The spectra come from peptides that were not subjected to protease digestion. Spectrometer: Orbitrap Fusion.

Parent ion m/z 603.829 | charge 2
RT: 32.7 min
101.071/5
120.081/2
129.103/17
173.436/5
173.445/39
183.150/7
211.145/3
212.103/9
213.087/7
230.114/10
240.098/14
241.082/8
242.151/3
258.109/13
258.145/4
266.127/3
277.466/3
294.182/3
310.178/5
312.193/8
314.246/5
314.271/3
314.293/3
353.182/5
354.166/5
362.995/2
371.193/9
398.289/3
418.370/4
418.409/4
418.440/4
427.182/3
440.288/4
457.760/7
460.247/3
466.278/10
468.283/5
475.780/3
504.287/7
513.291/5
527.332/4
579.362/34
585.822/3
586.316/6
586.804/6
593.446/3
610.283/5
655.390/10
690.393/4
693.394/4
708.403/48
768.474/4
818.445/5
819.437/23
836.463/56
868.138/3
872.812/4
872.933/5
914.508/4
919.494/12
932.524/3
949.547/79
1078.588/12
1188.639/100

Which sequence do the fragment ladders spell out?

Since the precursor at m/z 603.829 has charge 2+, its neutral mass is 1205.643 Da.

From a start of water plus a proton (19.018), the y ions read from the C-terminal end:
y2 310.178: +291.160 = possibly K + Y (order not shown)
y3 466.278: +156.100 = R
y4 579.362: +113.084 = L/I
y5 708.403: +129.041 = E
y6 836.463: +128.060 = Q
y7 949.547: +113.084 = L/I
y8 1078.588: +129.041 = E
End of the y ladder to MH+: 128.06 = Q

b series, read from the N-terminus, starting from a proton (1.007):
b2 258.109: +257.102 = possibly A + W, or E + Q (order not shown)
b3 371.193: +113.084 = L/I

Result: QELQELR[291.160], incomplete where a mass is shown. Read L as L or I.

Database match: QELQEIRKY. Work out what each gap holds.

Gap 291.160 -> KY (291.158)
Peptide mass: 1205.640 Da (calculated).

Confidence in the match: 99%
Assignments:
* 310.178 = y2
* 466.278 = y3
* 579.362 = y4
* 708.403 = y5
* 836.463 = y6
* 949.547 = y7
* 1078.588 = y8
* 258.109 = b2
* 371.193 = b3
* 513.291 = b8²⁺
* 690.393 = y5-H2O
* 818.445 = y6-H2O
* 819.437 = y6-NH3
* 932.524 = y7-NH3
* 240.098 = b2-H2O
* 241.082 = b2-NH3
* 353.182 = b3-H2O
* 354.166 = b3-NH3
* 610.283 = b5-H2O
* 504.287 = b8-H2O²⁺
* 101.071 = a1
* 230.114 = a2
* 242.151 = int(LQ)
* 398.289 = int(IRK)
* 527.332 = int(EIRK)